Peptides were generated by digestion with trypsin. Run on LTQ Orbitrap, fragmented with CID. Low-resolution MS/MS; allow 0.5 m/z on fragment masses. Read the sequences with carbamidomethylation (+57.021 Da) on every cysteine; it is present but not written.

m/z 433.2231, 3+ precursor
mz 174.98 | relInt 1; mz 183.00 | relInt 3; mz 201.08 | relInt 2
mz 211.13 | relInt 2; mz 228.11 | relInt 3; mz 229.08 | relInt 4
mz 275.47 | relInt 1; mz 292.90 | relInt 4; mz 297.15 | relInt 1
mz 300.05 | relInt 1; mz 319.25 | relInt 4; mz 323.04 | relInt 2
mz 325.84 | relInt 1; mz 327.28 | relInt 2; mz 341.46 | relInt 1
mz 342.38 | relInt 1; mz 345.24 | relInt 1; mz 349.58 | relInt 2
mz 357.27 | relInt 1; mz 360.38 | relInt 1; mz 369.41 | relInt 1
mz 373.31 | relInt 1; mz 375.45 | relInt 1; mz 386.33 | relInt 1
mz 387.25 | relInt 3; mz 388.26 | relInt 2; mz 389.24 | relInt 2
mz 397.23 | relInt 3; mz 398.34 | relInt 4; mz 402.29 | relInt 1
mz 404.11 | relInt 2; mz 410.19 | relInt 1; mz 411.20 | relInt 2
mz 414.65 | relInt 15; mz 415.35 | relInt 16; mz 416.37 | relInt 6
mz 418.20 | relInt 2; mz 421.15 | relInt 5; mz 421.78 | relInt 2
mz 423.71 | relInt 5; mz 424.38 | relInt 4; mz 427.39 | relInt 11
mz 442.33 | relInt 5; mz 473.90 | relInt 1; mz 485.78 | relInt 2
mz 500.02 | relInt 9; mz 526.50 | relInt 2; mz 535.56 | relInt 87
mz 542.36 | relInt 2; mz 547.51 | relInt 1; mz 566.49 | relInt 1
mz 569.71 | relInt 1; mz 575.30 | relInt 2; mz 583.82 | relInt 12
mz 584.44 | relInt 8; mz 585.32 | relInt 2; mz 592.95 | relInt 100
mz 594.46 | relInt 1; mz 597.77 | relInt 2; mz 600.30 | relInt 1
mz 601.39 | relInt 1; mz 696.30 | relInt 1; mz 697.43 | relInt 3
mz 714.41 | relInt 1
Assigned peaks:
mz,ion
398.34,y(4)
584.44,y(5) +W
500.02,y(9)++
535.56,y(10)++ +A
592.95,y(11)++ +N(deam)
229.08,b(2) +LN(deam)
415.35,b(4) +AD
583.82,y(11)-H2O++
397.23,b(4)-H2O
427.39,precursor-H2O+++
416.37,b(4) M+1
585.32,y(5) M+1
Best candidate: LN(deam)ADSVLWGGHK
ID confidence: highly likely
Chemical formula: C58H88N16O18
Precursor mass error: +0.9 ppm
Share of listed intensity explained: 69%
Cleavages seen: 6 of 11
Measured neutral mass: 1296.647 Da